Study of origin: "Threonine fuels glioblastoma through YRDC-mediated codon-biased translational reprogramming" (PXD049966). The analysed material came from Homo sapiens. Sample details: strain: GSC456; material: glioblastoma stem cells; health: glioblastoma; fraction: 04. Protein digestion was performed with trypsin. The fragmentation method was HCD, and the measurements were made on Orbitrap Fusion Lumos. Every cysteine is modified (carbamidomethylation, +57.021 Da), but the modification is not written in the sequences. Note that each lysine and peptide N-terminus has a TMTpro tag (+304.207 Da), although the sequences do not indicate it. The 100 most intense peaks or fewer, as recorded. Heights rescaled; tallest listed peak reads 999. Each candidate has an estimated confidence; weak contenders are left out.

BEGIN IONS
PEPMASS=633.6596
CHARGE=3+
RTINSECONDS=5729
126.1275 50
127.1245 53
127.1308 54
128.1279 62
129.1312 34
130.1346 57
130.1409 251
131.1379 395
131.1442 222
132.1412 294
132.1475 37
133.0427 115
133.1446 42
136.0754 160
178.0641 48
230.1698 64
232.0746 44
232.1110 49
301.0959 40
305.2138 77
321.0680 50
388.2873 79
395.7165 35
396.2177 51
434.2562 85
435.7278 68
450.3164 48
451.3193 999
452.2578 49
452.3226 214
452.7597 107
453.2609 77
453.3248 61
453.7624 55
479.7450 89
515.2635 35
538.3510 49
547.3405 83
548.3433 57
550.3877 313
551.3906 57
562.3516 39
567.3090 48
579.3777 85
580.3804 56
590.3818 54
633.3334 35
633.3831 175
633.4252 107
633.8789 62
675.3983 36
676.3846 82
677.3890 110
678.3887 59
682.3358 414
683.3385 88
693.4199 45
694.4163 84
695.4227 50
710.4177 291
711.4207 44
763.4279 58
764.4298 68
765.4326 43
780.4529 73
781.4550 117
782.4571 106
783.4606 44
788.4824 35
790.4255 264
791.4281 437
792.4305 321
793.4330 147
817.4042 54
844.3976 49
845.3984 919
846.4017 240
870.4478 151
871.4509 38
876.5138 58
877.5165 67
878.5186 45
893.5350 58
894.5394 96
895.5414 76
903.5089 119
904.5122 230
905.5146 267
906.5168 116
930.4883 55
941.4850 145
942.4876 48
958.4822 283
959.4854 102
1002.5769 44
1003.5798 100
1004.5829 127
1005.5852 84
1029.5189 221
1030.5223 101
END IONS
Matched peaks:
y1 +K 451.3193
y2 +V 550.3877
y3 +C 710.4177
y4 +C 870.4478
y4^2+ 435.7278
y5 +A 941.4850
b2 +FD 567.3090
b3 +D 682.3358
b4 +Y 845.3984
b5 +I 958.4822
b6 +A 1029.5189
a4 817.4042
a5 930.4883
AC internal 232.0746
CC internal 321.0680
C(cam) immonium 133.0427
Y immonium 136.0754
tag ion 305.2138
reporter 126.1275
reporter 127.1245
reporter 127.1308
reporter 128.1279
reporter 129.1312
reporter 130.1346
reporter 130.1409
reporter 131.1379
reporter 131.1442
reporter 132.1412
reporter 132.1475
reporter 133.1446
y1 M+1 452.3226
y1 M+2 453.3248
y2 M+1 551.3906
b3 M+1 683.3385
y3 M+1 711.4207
b4 M+1 846.4017
y4 M+1 871.4509
y5 M+1 942.4876
b5 M+1 959.4854
b6 M+1 1030.5223
Call: FDDYIACCVK, high
PTMs: only the fixed ones; Calculated mass: 1897.9563 Da; Matched intensity: 56%; Protein: Sorcin (SRI, P30626)